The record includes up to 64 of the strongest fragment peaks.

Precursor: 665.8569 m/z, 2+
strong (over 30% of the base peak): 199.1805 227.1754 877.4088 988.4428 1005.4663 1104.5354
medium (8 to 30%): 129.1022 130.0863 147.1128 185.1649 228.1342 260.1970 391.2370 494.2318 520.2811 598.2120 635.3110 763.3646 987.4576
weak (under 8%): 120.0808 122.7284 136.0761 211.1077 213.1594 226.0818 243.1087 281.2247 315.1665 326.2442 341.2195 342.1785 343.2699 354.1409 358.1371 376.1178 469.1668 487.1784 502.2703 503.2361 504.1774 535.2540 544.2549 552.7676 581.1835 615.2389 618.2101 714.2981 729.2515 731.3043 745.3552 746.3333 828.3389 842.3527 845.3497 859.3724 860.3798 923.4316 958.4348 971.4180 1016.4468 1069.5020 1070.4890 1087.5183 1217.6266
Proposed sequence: LLVQNQDEMIK
Reliability: high, 99%
Competing matches: none
Elemental formula: C57H99N15O19S | Calculated monoisotopic mass: 1329.6962 Da | Matched intensity: 87% | Bond coverage: 10 of 10 | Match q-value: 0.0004
Peak labels: {"b2": 227.1754, "a2": 199.1805, "y7": 877.4088, "y9": 1104.5354, "y8": 1005.4663, "y8-NH3": 988.4428, "y1": 147.1128, "int(VQ)": 228.1342, "y8-H2O^2": 494.2318, "int(LV-CO)": 185.1649, "y6": 763.3646, "y5": 635.3110, "y4": 520.2811, "y2": 260.1970, "y8-H2O": 987.4576, "y3": 391.2370, "y1-NH3": 130.0863, "y1-H2O": 129.1022, "b3": 326.2442, "y10": 1217.6266, "int(NQDE)": 487.1784, "y7-NH3": 860.3798, "int(QN)": 243.1087, "y8^2": 503.2361, "y6-NH3": 746.3333, "int(LV)": 213.1594, "y9^2": 552.7676, "y9-NH3": 1087.5183, "int(DEM)": 376.1178, "int(LVQ)": 341.2195, "y4-H2O": 502.2703, "int(VQN)": 342.1785, "y9-NH3^2": 544.2549, "y6-H2O": 745.3552, "int(QDEM)": 504.1774, "int(NQD)": 358.1371}

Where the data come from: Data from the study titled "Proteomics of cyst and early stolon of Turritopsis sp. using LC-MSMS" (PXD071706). Conditions of this sample: organism: Turritopsis sp; material: early stolon; treatment: mechanical injury. Proteins were proteolysed with trypsin. Recorded with HCD fragmentation (instrument: LTQ Orbitrap).